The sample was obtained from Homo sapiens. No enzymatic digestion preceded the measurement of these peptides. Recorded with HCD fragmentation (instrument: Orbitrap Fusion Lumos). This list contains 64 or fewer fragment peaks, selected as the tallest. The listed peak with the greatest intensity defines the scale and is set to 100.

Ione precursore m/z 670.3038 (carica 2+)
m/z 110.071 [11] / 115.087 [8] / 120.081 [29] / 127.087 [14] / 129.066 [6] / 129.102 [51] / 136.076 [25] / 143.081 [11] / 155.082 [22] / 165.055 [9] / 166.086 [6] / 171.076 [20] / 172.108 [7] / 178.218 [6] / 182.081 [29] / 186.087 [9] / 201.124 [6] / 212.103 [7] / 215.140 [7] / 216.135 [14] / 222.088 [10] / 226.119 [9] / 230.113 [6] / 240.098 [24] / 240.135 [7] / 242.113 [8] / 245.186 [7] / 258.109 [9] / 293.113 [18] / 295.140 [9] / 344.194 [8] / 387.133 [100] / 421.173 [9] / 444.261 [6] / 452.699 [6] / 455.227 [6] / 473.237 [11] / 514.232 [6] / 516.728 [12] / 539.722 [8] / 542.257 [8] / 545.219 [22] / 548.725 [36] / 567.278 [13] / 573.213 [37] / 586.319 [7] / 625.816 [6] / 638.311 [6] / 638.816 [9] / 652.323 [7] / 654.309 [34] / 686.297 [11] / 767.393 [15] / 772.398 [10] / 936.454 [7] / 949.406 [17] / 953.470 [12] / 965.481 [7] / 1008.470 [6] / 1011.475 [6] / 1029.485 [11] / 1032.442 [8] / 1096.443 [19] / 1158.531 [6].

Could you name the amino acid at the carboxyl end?
Tyrosine (Y)

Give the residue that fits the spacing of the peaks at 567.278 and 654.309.
Spacing 87.031 -> serine (S), residue mass 87.032.

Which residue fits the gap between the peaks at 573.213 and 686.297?
The gap equals 113.084 and corresponds to leucine or isoleucine (L/I), which has a residue mass of 113.084.

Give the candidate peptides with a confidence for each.
[Gln->pyro-Glu]-QQM[Oxidation]WISKQEY - 99%

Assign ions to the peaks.
136.08 immonium Y; 182.08 y1; 201.12 internal IS; 212.10 a2; 216.14 internal SK; 222.09 b2-H2O; 230.11 internal QE-CO; 240.10 b2; 258.11 internal QE; 293.11 y2-H2O; 344.19 internal SKQ; 387.13 b3; 421.17 y3-H2O; 473.24 internal SKQE; 545.22 a4; 567.28 y4; 573.21 b4; 654.31 y5; 686.30 b5; 767.39 y6; 936.45 y7-NH3; 953.47 y7; 965.48 b8-CH4SO; 1011.48 b8-H2O; 1029.49 b8; 1158.53 b9